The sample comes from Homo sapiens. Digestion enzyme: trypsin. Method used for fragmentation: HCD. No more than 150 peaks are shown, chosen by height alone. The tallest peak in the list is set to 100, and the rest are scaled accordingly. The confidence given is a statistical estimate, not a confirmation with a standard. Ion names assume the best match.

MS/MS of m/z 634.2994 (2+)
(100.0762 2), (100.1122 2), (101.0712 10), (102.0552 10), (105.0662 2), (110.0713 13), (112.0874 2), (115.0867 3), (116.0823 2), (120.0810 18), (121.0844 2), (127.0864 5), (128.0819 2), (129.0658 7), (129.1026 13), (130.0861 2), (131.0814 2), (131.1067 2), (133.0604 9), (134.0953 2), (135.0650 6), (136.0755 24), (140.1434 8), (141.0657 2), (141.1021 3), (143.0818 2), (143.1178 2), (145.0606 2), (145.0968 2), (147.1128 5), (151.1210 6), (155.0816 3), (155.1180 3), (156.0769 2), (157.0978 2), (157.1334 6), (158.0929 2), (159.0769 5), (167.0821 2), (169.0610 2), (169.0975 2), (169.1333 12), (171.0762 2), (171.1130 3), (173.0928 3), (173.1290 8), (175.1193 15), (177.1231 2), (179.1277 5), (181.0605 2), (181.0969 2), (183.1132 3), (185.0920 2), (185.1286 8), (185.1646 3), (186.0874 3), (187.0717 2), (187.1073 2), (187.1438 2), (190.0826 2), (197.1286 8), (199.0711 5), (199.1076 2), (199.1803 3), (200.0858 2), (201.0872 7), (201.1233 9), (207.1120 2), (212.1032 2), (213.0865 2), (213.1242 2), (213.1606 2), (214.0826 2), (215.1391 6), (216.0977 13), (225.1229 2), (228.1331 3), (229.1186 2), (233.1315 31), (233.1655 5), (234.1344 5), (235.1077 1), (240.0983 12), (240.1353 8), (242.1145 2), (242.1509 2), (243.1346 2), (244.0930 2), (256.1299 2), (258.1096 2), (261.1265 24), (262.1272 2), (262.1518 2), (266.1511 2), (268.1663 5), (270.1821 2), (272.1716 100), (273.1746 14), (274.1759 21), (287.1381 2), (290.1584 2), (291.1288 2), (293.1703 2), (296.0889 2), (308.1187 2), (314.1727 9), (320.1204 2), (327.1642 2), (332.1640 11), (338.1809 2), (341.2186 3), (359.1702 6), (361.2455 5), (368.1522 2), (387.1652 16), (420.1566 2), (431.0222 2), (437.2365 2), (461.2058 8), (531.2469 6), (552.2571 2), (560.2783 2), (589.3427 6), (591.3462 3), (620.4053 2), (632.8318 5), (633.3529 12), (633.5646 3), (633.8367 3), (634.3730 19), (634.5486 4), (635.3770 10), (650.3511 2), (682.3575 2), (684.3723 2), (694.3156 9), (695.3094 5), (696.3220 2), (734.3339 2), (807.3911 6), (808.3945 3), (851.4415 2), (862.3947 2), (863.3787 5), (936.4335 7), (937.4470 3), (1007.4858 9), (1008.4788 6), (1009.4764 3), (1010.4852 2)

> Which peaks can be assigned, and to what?
175.1193  y1 +R
272.1716  y2 +P
531.2469  y5 +GSD
694.3156  y6 +Y
807.3911  y7 +L
936.4335  y8 +E
1007.4858  y9 +A
261.1265  b2 +M(ox)L
332.1640  b3 +A
461.2058  b4 +E
158.0929  y1-NH3
197.1286  b2-CH4SO
268.1663  b3-CH4SO
233.1315  a2
314.1727  internal LAE
102.0552  imm. E
112.0874  imm. R-NH3
136.0755  imm. Y
234.1344  a2 M+1
262.1272  b2 M+1
273.1746  y2 M+1
808.3945  y7 M+1

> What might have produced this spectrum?
M(ox)LAELYGSDPR
Match probability: 0.90

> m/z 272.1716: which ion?
m/z 272.1716 is labelled y2, which refers to the last 2 residues (PR), charge 1+.